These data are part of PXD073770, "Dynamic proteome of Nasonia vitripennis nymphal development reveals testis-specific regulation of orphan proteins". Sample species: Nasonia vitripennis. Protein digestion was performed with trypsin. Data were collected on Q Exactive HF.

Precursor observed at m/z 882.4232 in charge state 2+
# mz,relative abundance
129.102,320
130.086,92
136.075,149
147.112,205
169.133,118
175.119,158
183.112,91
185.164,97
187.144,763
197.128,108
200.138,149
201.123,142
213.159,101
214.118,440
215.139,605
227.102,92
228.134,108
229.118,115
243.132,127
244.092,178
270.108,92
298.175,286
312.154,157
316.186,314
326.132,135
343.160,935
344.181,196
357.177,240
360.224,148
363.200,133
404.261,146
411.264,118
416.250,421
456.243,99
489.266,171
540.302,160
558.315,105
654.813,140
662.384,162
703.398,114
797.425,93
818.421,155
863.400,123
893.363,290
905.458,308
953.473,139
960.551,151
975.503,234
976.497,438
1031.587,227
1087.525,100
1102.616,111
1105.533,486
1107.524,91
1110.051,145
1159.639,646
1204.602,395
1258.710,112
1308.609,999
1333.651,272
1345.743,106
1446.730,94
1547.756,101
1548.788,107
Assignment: VNELPEEFQFDPATK (0.90)
PTMs: none; Formula: C80H118N18O27; Precursor error: -5.4 ppm; Intensity explained: 29%; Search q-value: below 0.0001; Protein match: Protein transport protein Sec24A (100122827, A0A7M7GBE2); Protein positions: 639-653; Neutral mass: 1762.832 Da; Order taken from the database: V1-N2, P5-E7, F8-D11, P12-T14
Annotated peaks: 147.112 (y1), 416.250 (y4), 953.473 (y8), 1308.609 (y11), 654.813 (y11 2+), 214.118 (b2), 343.160 (b3), 456.243 (b4), 129.102 (y1-H2O), 130.086 (y1-NH3), 326.132 (b3-NH3), 357.177 (int(NEL))
Likely co-fragmented peptide: TITLEVEASDTIENVK, charge 2, m/z 881.46; its peaks: 215.139 (b2), 316.186 (b3), 360.224 (y3), 489.266 (y4), 558.315 (b5), 703.398 (y6), 818.421 (y7), 905.458 (y8), 976.497 (y9), 1105.533 (y10), 1204.602 (y11), 1333.651 (y12), 1446.730 (y13)